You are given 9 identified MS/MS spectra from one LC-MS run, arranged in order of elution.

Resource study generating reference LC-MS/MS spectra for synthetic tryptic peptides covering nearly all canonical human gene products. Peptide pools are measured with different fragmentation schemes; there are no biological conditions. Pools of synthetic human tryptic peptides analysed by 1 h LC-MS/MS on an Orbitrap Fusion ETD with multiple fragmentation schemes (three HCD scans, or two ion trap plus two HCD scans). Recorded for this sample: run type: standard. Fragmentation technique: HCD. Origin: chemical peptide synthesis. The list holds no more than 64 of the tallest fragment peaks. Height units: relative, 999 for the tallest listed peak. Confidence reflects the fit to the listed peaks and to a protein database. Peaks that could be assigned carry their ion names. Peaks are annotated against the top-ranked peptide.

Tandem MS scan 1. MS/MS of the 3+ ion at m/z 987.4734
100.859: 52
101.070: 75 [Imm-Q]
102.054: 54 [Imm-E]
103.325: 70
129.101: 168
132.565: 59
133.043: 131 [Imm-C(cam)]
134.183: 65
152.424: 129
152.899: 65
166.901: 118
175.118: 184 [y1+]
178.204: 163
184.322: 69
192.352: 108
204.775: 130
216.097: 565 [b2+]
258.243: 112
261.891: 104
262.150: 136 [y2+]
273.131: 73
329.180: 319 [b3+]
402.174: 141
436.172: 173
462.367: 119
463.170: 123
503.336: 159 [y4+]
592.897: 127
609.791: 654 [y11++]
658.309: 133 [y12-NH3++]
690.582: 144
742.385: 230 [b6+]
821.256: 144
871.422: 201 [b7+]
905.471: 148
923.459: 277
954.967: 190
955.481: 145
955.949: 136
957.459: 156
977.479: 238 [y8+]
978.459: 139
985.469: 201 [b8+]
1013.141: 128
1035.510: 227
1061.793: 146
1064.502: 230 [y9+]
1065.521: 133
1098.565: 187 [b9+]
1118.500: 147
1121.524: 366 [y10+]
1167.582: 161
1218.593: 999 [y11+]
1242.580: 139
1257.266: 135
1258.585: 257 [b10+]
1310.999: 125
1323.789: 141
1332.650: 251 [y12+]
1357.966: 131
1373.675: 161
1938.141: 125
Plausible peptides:
  SQLIYHENIC(cam)IQENPGSGQC(cam)EKLSR: 0.99
Measured neutral mass: 2959.398 Da

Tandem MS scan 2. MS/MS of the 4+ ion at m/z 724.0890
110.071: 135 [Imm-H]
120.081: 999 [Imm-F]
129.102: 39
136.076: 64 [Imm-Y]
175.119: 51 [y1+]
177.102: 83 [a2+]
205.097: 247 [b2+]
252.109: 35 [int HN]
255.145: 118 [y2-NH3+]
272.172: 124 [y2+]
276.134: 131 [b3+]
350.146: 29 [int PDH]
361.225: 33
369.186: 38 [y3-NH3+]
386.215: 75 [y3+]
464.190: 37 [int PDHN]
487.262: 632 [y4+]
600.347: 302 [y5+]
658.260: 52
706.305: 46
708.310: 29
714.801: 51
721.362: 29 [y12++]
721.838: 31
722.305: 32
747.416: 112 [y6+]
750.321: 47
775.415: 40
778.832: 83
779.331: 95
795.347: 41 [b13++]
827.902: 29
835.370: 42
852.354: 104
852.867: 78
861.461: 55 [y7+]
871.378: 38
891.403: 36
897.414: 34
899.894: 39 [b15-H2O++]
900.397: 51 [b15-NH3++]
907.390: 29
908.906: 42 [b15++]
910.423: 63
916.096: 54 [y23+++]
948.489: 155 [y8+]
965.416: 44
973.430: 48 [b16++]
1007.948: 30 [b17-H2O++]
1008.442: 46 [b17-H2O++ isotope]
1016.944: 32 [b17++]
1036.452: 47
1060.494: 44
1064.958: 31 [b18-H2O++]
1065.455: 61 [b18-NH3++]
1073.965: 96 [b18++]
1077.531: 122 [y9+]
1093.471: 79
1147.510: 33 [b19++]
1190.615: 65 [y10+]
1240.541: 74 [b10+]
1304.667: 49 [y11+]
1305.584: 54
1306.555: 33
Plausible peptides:
  FGAINC(cam)REYEPDHNLESNFITNPR: 0.99
Measured neutral mass: 2892.327 Da

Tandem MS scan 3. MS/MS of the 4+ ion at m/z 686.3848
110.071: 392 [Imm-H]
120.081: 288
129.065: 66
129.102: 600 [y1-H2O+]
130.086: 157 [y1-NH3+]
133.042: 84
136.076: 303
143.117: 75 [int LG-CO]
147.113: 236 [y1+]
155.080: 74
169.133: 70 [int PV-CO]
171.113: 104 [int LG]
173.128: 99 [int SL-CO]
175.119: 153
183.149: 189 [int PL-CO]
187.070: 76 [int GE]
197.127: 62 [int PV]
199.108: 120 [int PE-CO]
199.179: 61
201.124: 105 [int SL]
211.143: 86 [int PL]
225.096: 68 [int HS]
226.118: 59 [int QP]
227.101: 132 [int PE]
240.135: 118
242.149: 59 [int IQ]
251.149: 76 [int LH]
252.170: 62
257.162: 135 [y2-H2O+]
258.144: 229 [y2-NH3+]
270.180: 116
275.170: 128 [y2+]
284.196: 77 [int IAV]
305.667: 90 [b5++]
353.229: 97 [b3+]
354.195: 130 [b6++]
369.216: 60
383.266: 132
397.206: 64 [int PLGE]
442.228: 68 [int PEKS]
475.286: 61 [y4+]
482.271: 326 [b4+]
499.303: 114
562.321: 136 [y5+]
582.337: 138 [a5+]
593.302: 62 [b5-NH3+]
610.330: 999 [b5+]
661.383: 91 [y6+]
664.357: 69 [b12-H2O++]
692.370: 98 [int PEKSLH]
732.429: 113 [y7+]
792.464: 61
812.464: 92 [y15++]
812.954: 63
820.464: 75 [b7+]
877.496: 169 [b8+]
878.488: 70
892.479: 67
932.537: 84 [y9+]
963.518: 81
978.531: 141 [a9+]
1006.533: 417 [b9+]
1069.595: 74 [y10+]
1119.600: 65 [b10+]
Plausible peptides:
  RPVEQPLGEIPEKSLHSIAVSSIQK: 0.99
Measured neutral mass: 2741.510 Da

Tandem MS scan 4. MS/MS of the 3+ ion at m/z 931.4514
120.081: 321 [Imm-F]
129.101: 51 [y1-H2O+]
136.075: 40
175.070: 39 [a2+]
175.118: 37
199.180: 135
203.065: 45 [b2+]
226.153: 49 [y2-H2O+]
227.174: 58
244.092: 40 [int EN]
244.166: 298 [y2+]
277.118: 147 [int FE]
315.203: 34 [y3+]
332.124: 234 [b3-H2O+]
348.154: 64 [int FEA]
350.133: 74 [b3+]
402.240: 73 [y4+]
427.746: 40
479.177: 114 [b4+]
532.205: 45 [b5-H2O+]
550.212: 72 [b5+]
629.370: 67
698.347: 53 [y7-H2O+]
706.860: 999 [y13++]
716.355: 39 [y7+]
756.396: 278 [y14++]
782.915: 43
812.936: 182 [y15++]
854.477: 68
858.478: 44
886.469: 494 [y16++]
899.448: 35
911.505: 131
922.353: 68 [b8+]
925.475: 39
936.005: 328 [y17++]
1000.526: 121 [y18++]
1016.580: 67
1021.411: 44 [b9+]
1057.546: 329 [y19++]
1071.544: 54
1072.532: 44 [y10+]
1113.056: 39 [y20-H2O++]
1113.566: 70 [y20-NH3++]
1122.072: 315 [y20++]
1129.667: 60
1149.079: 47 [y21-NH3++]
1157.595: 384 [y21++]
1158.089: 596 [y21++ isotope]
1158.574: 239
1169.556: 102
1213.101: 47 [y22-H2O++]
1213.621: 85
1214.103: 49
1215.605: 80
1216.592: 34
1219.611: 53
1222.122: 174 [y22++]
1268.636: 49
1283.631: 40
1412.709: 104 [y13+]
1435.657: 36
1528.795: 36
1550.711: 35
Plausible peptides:
  DSFEAENEVFLVPSRINEAENSAPK: 0.99
Measured neutral mass: 2791.332 Da

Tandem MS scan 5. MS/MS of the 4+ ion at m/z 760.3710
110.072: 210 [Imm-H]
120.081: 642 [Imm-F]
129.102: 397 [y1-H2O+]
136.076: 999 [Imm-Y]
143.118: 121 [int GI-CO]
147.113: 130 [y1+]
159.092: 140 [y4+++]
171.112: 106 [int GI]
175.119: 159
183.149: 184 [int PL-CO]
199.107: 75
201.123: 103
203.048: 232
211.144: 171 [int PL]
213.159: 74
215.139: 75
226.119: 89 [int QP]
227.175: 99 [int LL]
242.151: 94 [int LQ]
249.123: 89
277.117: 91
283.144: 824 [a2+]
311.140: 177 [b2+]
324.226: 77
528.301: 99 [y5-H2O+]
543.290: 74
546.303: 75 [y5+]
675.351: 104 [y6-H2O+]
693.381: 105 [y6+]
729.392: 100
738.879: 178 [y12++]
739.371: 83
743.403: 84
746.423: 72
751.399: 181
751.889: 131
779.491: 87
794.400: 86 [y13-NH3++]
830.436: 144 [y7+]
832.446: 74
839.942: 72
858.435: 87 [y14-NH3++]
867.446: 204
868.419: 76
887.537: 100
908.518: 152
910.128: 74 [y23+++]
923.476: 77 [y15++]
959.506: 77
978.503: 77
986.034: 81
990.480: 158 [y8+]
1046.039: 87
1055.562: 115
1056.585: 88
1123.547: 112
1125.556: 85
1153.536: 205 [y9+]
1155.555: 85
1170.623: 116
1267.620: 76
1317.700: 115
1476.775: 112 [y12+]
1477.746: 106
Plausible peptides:
  YFEGIDSHMLLQQPLIYC(cam)HFADRGK: 0.90
Measured neutral mass: 3037.455 Da

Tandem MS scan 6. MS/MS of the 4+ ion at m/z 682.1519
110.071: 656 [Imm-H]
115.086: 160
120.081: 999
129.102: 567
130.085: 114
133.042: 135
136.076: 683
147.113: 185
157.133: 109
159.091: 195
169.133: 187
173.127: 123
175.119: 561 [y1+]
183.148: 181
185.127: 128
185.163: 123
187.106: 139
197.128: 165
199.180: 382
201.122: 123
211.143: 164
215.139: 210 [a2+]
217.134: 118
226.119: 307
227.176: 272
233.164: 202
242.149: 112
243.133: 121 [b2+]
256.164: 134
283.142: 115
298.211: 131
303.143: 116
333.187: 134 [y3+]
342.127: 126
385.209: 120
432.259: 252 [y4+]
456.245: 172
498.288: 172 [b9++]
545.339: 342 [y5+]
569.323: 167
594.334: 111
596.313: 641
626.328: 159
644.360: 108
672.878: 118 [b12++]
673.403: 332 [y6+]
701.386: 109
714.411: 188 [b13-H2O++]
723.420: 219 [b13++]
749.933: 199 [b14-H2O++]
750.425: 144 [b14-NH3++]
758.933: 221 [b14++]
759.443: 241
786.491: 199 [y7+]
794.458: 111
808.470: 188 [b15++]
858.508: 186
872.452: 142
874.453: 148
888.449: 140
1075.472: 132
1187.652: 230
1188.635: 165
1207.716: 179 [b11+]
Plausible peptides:
  EIRLVVNGNLVHTAVVPQLQLVASR: 0.99
Measured neutral mass: 2724.578 Da

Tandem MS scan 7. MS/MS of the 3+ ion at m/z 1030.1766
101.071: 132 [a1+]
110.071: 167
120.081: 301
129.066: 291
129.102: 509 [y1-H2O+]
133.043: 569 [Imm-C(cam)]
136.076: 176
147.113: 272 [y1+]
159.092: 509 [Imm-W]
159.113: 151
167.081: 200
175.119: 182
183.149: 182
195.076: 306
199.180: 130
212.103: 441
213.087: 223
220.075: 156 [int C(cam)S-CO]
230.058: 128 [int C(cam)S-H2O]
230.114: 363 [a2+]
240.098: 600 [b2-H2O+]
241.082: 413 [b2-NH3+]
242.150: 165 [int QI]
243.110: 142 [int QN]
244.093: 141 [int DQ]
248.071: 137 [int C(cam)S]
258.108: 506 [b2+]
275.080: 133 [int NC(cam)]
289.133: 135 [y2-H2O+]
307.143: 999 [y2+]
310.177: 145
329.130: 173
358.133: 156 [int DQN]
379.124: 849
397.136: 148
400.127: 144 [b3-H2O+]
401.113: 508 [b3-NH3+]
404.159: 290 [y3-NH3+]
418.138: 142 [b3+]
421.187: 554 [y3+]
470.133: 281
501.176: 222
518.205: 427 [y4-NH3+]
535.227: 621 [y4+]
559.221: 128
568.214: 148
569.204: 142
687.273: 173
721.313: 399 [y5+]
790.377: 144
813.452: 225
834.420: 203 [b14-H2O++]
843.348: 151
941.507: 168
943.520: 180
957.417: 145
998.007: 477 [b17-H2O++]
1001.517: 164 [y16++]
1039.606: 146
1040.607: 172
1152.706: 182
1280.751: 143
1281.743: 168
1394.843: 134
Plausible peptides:
  QEC(cam)SVEQILISRELLVDQNLWNNC(cam)K: 0.90
Measured neutral mass: 3087.508 Da

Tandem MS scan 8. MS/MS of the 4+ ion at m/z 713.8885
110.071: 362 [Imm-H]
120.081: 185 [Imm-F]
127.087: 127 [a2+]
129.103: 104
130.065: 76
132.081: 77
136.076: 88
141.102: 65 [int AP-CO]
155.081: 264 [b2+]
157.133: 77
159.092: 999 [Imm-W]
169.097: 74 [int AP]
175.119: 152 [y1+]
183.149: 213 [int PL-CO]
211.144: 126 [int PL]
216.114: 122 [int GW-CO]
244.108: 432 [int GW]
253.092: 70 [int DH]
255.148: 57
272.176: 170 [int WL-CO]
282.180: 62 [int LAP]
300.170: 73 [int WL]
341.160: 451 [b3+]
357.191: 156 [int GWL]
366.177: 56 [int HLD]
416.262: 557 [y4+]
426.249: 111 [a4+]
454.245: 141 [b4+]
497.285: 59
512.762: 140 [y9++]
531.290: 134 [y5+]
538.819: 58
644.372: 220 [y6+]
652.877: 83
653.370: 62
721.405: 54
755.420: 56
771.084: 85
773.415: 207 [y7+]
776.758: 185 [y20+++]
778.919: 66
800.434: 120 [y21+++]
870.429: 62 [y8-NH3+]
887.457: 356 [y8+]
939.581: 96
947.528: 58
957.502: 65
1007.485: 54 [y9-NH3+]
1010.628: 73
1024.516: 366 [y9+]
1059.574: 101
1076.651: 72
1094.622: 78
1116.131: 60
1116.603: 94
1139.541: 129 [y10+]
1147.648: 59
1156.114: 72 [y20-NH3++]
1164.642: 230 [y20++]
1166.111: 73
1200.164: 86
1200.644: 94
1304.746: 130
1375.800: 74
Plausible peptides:
  PGWLAPLFQLRALHLDHNELDALGR: 0.99
Measured neutral mass: 2851.525 Da

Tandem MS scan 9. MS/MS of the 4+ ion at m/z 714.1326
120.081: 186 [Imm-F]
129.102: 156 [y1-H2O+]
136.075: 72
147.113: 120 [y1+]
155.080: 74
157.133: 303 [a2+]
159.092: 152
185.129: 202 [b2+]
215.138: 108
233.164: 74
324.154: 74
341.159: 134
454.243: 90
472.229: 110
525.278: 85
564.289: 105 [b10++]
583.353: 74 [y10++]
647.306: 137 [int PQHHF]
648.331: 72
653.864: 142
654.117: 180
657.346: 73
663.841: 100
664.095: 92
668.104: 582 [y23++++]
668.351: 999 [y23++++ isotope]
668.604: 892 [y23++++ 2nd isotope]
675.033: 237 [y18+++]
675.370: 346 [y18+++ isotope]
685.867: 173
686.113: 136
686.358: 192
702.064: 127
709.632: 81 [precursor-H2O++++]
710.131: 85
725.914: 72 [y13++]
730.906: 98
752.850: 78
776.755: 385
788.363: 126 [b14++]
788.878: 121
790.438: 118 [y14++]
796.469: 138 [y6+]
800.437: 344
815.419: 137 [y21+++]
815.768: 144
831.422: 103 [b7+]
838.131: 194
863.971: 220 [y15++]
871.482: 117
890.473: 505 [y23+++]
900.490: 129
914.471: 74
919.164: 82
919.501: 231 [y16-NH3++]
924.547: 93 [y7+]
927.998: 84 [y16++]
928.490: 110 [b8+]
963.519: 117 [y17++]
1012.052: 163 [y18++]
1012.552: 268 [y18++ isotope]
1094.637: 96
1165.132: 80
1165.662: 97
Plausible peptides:
  LAPQHHFPAQFEDGLAAVKFFLLEK: 0.99
Measured neutral mass: 2852.501 Da